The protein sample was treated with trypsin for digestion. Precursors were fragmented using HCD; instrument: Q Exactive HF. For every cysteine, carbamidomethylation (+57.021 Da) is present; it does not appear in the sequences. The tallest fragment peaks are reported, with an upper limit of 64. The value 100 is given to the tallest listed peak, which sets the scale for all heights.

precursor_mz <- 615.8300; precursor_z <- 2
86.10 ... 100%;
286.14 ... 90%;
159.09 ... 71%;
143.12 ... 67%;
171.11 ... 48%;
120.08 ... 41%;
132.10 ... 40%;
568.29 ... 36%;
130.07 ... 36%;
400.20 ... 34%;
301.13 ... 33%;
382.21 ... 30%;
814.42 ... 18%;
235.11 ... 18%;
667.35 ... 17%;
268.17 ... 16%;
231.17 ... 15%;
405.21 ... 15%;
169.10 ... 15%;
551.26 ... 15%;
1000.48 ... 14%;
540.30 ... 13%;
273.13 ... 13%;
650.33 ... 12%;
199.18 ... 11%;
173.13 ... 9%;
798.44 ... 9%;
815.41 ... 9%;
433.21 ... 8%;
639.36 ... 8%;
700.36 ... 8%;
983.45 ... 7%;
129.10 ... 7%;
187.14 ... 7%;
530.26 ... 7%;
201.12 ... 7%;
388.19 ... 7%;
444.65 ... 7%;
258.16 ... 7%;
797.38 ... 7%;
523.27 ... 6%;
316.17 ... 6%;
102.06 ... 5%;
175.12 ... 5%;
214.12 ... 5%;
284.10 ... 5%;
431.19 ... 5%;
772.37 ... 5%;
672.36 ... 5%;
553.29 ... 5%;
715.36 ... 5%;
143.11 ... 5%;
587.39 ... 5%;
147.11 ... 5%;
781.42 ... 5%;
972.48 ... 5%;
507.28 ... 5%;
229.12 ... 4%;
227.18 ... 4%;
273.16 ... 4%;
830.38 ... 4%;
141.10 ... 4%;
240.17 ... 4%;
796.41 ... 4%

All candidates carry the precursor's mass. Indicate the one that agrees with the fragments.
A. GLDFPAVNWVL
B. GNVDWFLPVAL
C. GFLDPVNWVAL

A fits best. b and y ions matched to peaks: 10 for A, 1 for B and 4 for C.

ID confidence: 99%
Peak assignments:
mz,ion
86.10,L/I immonium
120.08,F immonium
132.10,y1
141.10,int. PA-28
143.12,a2
159.09,W immonium
169.10,int. PA
171.11,b2
201.12,int. LD-28
214.12,int. VN
229.12,int. LD
231.17,y2
268.17,int. PAV
273.13,int. NW-28
286.14,b3
301.13,int. NW
316.17,int. FPA
382.21,int. PAVN
400.20,int. VNW
405.21,a4
431.19,int. DFPA
433.21,b4
530.26,b5
568.29,int. PAVNW
667.35,int. PAVNWV
700.36,b7
781.42,y7-17
796.41,b8-18
797.38,b8-17
798.44,y7
814.42,b8
983.45,b9-17
1000.48,b9